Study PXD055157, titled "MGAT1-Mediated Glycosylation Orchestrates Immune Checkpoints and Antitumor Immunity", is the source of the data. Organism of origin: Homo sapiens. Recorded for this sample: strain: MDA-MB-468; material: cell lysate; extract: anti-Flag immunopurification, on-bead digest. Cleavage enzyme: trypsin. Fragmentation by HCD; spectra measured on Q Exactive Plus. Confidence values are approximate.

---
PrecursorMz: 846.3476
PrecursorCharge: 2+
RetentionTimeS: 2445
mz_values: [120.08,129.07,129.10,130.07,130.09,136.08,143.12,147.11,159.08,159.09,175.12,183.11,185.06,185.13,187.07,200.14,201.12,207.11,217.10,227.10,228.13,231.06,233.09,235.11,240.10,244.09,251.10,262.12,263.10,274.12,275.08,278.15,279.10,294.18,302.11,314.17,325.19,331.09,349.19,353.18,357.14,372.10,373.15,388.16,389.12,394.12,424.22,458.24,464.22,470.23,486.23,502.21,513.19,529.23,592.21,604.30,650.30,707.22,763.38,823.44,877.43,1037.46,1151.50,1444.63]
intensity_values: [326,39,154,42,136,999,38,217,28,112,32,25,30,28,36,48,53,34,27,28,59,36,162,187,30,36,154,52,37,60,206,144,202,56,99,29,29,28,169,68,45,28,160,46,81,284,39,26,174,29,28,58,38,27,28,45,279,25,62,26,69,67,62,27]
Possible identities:
#1 YDDFNC(+57.02)NIWDAMK: 99%
Modifications: carbamidomethylation on C6 | Formula: C74H102N18O24S2 | Explained intensity: 78% | Backbone bonds with an ion: 11 of 12 | From protein: Guanine nucleotide-binding protein G(I)/G(S)/G(T) subunit beta-2 (GNB2, P62879) | Residues: 289-301 | Specificity: one end was not made by the enzyme | Order not shown by the fragments: Y1-D2
Peak annotations: Y immonium = 136.08 | F immonium = 120.08 | b3 = 394.12 | y5 = 650.30 | y1 = 147.11 | int. NC(+57.02) = 275.08 | b2 = 279.10 | int. DF-CO = 235.11 | y4 = 464.22 | y3 = 349.19 | int. WDA = 373.15 | y1-H2O = 129.10 | a2 = 251.10 | y2 = 278.15 | y1-NH3 = 130.09 | W immonium = 159.09 | int. WD = 302.11 | y7 = 877.43 | y8 = 1037.46 | y6 = 763.38 | y9 = 1151.50 | int. WD-CO = 274.12 | int. NI = 228.13 | int. NC(+57.02)NI = 502.21 | int. FN = 262.12 | int. NI-CO = 200.14 | int. C(+57.02)NI = 388.16 | int. DF = 263.10 | int. DD = 231.06 | int. DA = 187.07 | int. IWDA = 486.23